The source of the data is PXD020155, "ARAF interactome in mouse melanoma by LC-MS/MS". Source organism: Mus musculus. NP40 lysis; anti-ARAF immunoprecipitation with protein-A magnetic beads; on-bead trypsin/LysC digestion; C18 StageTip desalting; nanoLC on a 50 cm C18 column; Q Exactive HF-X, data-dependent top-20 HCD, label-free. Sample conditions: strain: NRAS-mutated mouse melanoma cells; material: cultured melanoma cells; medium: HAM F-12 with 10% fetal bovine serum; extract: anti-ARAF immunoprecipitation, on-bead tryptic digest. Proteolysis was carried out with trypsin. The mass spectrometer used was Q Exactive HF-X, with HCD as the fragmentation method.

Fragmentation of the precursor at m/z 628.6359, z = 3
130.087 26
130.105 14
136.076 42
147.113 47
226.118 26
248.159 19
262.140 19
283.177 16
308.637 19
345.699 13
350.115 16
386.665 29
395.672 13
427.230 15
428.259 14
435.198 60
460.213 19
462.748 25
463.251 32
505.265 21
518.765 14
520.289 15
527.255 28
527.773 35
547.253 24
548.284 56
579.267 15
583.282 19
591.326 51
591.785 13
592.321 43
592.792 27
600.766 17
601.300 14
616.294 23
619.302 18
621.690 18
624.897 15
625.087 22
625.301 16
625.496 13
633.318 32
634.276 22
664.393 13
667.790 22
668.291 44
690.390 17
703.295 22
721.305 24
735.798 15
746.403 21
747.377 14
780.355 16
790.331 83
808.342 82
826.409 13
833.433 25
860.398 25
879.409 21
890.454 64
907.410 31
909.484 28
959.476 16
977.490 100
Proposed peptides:
  RSTDSSSSVSGSLQQETK (99%)
Mods: none
Molecular formula: C73H126N24O34
Calculated mass: 1882.8868 Da
Mass error: -0.5 ppm
Share of listed intensity explained: 44%
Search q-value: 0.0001
Protein: Caspase activity and apoptosis inhibitor 1 (Caap1, Q8VDY9)
Species: Mus musculus
Order taken from the database: R1-D4, Q15-E16
Ions assigned: 977.49 y(9); 790.33 b(8)-H2O; 808.34 b(8); 890.45 y(8); 147.11 y(1); 633.32 y(5); 907.41 b(9); 130.09 y(1)-NH3; 833.43 y(7); 860.40 b(17)-H2O 2+; 721.31 b(7); 616.29 y(5)-NH3; 703.30 b(7)-H2O; 634.28 b(6); 505.27 y(4); 746.40 y(6); 879.41 a(9); 248.16 y(2); 460.21 b(4); 308.64 b(6)-H2O 2+; 959.48 y(9)-H2O; 395.67 b(8)-H2O 2+